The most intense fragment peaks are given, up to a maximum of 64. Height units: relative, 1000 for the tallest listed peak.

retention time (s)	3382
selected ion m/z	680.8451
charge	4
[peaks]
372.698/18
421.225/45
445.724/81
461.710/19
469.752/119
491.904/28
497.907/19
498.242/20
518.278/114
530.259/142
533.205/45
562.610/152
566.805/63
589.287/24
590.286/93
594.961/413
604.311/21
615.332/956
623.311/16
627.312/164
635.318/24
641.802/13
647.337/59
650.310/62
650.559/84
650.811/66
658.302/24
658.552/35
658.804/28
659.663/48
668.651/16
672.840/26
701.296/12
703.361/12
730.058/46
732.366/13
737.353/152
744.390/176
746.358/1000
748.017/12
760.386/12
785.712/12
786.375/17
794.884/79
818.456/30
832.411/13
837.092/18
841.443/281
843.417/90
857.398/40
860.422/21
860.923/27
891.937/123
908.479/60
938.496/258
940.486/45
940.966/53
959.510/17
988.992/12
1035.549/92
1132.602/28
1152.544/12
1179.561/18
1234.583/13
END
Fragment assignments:
372.698	y6^2
421.225	y7^2
469.752	y8^2
518.278	y9^2
533.205	b4
566.805	y10^2
590.286	b10^2
604.311	internal-PSQPPP
615.332	y11^2
635.318	internal-PPQPSQ
647.337	y5
701.296	b6
730.058	y20^3
737.353	b13-H2O^2
744.390	y6
746.358	b13^2
786.375	b14-NH3^2
794.884	b14^2
841.443	y7
843.417	b15^2
857.398	b7
891.937	b16^2
938.496	y8
988.992	b18^2
1035.549	y9
1132.602	y10
1179.561	b10
Proposed peptide: M[+15.9949]EQQPARPPQPSQPPPPPPPMPFR
Confidence: probable, 90%
Could also be: none found
Modified residues: oxidation on M1
Calculated mass: 2719.3363 Da
Mass error: +5.5 ppm
Matched intensity: 68%
Bonds covered: 11 of 23
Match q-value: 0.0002
Protein: ELL-associated factor 1 (Eaf1, Q9D4C5)
Protein's organism: Mus musculus
Residues the ladder does not order: M1-Q4, P5-A6, P8-Q10, P11-Q13, P20-R24

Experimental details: The sample was sourced from Mus musculus. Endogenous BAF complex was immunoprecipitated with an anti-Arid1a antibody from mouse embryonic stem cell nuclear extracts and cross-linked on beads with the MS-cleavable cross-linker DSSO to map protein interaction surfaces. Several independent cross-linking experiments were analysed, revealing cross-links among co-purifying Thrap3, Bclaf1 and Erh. Nuclear extract anti-ARID1A IP on Protein G Dynabeads, on-bead DSSO cross-linking, Tris quench, LysC/trypsin digestion, high-pH reversed-phase fractionation (8 fractions), nanoLC C18 Orbitrap Lumos, CID-MS2/MS3 targeted on DSSO mass difference. Sample conditions: strain: mouse embryonic stem cells; material: nuclear extract; treatment: DSSO cross-linking; extract: anti-ARID1A immunoprecipitation, high-pH reversed-phase fractionated. The protein sample was treated with trypsin for digestion. Mass spectrometer: Orbitrap Fusion Lumos. Fragmentation method: CID.